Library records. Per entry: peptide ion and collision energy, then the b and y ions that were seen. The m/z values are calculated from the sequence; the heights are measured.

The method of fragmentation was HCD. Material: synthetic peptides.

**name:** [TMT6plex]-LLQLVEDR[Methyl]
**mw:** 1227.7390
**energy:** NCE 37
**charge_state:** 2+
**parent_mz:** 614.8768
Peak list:
(189.135,100) "y1" / (304.162,46) "y2" / (343.254,33) "b1" / (433.204,2) "y3" /
(456.338,12) "b2" / (532.273,3) "y4" / (584.397,17) "b3" / (645.357,4) "y5" /
(697.481,12) "b4" / (773.415,4) "y6" / (796.549,7) "b5" / (886.499,10) "y7" /
(925.592,7) "b6" / (1040.619,8) "b7"

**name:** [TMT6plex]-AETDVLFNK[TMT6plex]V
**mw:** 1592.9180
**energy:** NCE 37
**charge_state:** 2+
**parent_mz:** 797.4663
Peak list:
(301.207,25) "b1" / (430.250,33) "b2" / (475.344,19) "y2" / (531.298,10) "b3" /
(589.387,29) "y3" / (646.325,100) "b4" / (736.456,33) "y4" / (738.927,20) "b9^2" /
(745.393,47) "b5" / (849.540,26) "y5" / (858.477,39) "b6" / (948.608,23) "y6" /
(1005.545,17) "b7" / (1063.635,8) "y7" / (1119.588,12) "b8" / (1164.683,11) "y8" /
(1293.725,7) "y9"

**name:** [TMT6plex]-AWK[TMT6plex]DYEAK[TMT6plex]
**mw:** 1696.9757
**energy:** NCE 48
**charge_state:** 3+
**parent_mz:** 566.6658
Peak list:
(301.207,100) "b1" / (376.276,45) "y1" / (422.776,3) "b3^2" / (447.313,45) "y2" /
(480.289,36) "b4^2" / (487.287,22) "b2" / (561.821,4) "b5^2" / (576.355,14) "y3" /
(626.342,3) "b6^2" / (699.395,1) "y7^2" / (739.419,20) "y4" / (854.446,9) "y5" /
(959.571,3) "b4"

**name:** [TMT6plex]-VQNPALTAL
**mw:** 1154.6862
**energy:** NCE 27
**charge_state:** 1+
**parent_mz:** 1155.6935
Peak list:
(329.239,17) "b1" / (457.297,33) "b2" / (571.340,100) "b3" / (585.361,17) "y6" /
(668.393,9) "b4" / (699.404,3) "y7" / (739.430,45) "b5" / (827.462,6) "y8" /
(852.514,90) "b6" / (953.562,62) "b7" / (1024.599,44) "b8"

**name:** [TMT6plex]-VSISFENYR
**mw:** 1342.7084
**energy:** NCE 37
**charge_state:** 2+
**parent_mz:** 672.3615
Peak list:
(175.119,75) "y1" / (329.239,63) "b1" / (338.182,17) "y2" / (416.271,55) "b2" /
(452.225,53) "y3" / (529.355,38) "b3" / (581.268,7) "y4" / (616.387,71) "b4" /
(728.336,13) "y5" / (763.455,37) "b5" / (815.368,32) "y6" / (892.498,59) "b6" /
(928.452,22) "y7" / (1006.541,42) "b7" / (1015.484,100) "y8"

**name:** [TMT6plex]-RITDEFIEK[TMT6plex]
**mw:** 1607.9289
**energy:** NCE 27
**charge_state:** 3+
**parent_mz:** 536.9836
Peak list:
(309.705,10) "y3^2" / (358.219,100) "b4^2" / (376.276,21) "y1" / (422.740,33) "b5^2" /
(496.274,26) "b6^2" / (505.318,58) "y2" / (552.816,29) "b7^2" / (617.337,11) "b8^2" /
(618.402,21) "y3" / (715.430,5) "b4" / (765.471,15) "y4" / (894.513,23) "y5" /
(991.541,7) "b6"

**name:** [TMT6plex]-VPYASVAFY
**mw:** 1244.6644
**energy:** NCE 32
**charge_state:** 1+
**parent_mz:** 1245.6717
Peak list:
(329.150,5) "y2" / (329.239,100) "b1" / (426.291,5) "b2" / (589.355,16) "b3" /
(660.392,37) "b4" / (747.424,62) "b5" / (846.492,39) "b6" / (917.529,49) "b7" /
(1064.598,22) "b8"